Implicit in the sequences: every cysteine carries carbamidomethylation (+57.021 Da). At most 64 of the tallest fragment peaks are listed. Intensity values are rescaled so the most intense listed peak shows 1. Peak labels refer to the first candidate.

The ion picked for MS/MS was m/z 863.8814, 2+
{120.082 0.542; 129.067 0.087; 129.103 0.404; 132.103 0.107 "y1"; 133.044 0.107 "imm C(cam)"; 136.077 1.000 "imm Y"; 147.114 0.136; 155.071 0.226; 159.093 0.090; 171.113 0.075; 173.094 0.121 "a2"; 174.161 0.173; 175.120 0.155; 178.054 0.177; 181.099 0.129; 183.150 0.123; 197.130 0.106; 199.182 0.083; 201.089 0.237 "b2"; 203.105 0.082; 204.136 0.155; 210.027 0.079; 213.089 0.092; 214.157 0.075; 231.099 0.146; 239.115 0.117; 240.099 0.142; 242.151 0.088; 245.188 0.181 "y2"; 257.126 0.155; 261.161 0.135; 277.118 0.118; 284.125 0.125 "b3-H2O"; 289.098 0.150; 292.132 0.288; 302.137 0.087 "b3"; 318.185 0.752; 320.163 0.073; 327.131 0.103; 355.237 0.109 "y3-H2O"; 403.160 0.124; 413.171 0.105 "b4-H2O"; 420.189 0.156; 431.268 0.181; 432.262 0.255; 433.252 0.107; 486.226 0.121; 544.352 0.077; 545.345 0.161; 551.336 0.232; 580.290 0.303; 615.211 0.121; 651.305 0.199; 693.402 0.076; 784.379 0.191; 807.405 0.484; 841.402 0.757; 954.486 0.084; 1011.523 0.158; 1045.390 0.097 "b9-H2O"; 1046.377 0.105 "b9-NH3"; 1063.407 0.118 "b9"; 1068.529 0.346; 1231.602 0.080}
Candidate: AETECQNTEYQQLL (85%); else something unlisted (15%)
Mods: only the fixed ones
Molecular formula: C71H111N19O29S
Calculated mass: 1725.7516 Da
Error: -1.9 ppm
Explained intensity: 21%
Source protein: Keratin, type I cytoskeletal 10 (KRT10, P13645)
Location: 423-436
Protein's organism: Homo sapiens
Cleavage: one end was not made by the enzyme
Order taken from the database: A1-E2, E4-E9, Y10-Q12

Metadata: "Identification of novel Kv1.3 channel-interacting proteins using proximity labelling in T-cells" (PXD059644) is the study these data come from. The sample was obtained from Homo sapiens. enzyme=trypsin. Mass spectrometer used: Q Exactive. The peak lists were processed by MaxQuant, which moves fragments of known charge to their 1+ m/z.